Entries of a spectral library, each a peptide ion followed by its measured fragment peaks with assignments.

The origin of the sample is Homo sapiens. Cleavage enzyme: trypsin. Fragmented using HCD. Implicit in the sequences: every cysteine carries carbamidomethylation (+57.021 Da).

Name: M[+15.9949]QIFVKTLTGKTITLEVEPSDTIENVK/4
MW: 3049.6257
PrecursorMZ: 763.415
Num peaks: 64
212.104 14 b2-CH4SO
215.140 12
227.103 8
229.118 13
233.165 15
243.134 7
261.161 10
276.102 20 b2
302.129 10
360.227 8 y3
389.186 27 b3
430.231 14
430.724 8
466.193 13
489.270 17 y4
501.760 63 y9 2+
523.230 8
536.255 8 b4
547.250 12
558.301 8
568.326 10 b10 2+
600.321 43
602.355 10 y5
603.249 27
625.234 10
628.344 13
630.345 16
635.325 10 b5
640.297 8
703.405 13 y6
732.292 32
738.316 9
741.325 9
745.405 12 b6-H2O
751.675 8
752.005 14
757.347 22
757.680 48
776.841 9
788.445 8
791.403 12
818.431 21 y7
845.366 46
846.357 16
857.438 12
861.420 12
864.466 8 b7
905.458 32 y8
911.024 10 b16 2+
921.451 11
984.509 9 y9-H2O
992.453 20
993.442 10
1002.513 100 y9
1038.480 8
1093.498 14
1103.613 25
1113.546 8 y10-H2O
1131.561 7 y10
1178.521 8
1199.637 15
1207.596 11
1208.549 14
1279.565 15
Estimated confidence: 99%